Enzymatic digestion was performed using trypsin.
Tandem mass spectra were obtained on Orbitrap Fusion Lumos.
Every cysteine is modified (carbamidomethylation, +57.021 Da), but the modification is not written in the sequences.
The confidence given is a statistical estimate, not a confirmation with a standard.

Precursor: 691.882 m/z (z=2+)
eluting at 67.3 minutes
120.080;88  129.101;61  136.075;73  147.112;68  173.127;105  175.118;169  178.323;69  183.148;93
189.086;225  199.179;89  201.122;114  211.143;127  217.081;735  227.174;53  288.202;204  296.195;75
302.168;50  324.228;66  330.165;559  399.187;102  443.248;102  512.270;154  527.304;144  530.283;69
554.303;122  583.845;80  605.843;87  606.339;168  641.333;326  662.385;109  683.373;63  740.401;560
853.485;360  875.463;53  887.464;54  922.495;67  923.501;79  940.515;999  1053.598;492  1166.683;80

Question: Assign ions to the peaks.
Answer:
  175.118 y1 +R
  288.202 y2 +L
  554.303 y4 +HE
  641.333 y5 +S
  740.401 y6 +V
  853.485 y7 +I
  940.515 y8 +S
  1053.598 y9 +L
  527.304 y9^2
  1166.683 y10 +I
  583.845 y10^2
  217.081 b2 +SE
  330.165 b3 +I
  443.248 b4 +L
  530.283 b5 +S
  512.270 b5-H2O
  189.086 a2
  302.168 a3
  683.373 p-NH3^2
  173.127 int. LS-CO
  199.179 int. IL-CO
  201.122 int. LS
  227.174 int. IL

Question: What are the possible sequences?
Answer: SEILSIVSHELR [95%]

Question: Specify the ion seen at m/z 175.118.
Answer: It is y1 at m/z 175.118: the last residue (R), charge 1+.

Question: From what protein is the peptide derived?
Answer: histidine kinase (HNP85_000828, A0A8T4H5X0), residues 392 to 403 (not unique: other genes encoding it, 13).